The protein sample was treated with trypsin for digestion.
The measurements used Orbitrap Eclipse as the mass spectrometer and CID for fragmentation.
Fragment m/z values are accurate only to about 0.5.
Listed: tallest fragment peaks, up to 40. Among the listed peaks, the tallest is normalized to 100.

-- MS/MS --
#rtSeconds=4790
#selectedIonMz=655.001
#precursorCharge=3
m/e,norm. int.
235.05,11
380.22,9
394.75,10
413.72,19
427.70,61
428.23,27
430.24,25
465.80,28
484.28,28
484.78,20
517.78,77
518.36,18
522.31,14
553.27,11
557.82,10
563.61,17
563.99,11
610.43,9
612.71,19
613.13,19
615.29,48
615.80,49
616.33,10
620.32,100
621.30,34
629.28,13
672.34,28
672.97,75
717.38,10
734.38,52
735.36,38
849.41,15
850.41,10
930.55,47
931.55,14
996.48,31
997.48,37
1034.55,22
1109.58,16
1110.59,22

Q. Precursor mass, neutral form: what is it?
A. 1961.981 Da [(m/z − 1.00728) × 3].

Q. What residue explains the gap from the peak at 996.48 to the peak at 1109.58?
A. The separation is 113.10, consistent with leucine or isoleucine (L/I) at residue mass 113.08.

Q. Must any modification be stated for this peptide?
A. Yes. Present: a TMTpro tag on the N-terminus.

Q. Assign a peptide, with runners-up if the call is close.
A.
  (tmtpro)-EGEPHLFDPDTVFR 0.99

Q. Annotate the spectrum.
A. b3+ (620.32), b5++ (427.70), y6+ (734.38), b8++ (615.80), b3+ M+1 (621.30), y8+ (996.48), y11++ (672.34), b6++ (484.28), y9+ (1109.58), y7+ (849.41), y4+ (522.31), y7+ M+1 (850.41), b7++ (557.82), b4+ (717.38)

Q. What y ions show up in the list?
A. y4, y6, y7, y8, y9 and y11.

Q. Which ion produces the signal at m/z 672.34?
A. The peak at m/z 672.34 is the ion y11++, which here means the last 11 residues (PHLFDPDTVFR), charge 2+.